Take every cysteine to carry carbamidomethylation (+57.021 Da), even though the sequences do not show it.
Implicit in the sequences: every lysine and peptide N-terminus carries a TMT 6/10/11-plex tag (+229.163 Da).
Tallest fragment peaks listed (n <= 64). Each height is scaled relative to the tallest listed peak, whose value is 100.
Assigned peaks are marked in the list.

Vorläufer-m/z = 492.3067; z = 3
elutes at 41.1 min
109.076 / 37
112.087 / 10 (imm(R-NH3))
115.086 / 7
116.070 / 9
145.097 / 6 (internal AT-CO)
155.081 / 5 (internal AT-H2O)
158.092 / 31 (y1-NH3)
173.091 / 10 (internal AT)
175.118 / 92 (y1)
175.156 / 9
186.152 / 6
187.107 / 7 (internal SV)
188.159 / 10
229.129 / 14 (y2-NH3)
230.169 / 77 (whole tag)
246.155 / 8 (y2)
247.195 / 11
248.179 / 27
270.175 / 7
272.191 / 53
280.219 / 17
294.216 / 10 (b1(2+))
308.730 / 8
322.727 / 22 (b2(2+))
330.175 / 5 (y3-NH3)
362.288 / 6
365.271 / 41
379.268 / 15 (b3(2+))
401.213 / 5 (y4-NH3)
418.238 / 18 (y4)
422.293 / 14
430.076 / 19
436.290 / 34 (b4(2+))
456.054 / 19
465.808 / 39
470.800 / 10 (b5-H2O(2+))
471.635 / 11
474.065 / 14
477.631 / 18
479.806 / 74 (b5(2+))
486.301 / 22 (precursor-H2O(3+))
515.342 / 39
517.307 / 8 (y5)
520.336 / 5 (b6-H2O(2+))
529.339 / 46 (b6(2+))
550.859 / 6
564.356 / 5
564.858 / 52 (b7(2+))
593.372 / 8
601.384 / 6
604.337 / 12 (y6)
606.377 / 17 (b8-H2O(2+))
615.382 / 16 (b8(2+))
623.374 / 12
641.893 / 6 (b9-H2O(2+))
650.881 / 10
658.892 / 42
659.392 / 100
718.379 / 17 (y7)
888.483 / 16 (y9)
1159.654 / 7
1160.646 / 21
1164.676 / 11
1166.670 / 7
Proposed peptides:
1. KGLNSVATAR (prob. 0.99)
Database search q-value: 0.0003
Organism: Mus musculus
Stretches of unproven order: none

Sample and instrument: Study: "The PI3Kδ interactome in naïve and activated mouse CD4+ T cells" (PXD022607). Sample species: Mus musculus. Recorded for this sample: material: CD4+ T cell blasts; extract: streptavidin affinity purification; mixed: p110δ-AviTag vs control pull-down, unstimulated vs TCR-stimulated. Proteins were proteolysed with trypsin. Mass spectrometer Q Exactive Plus, fragmentation HCD.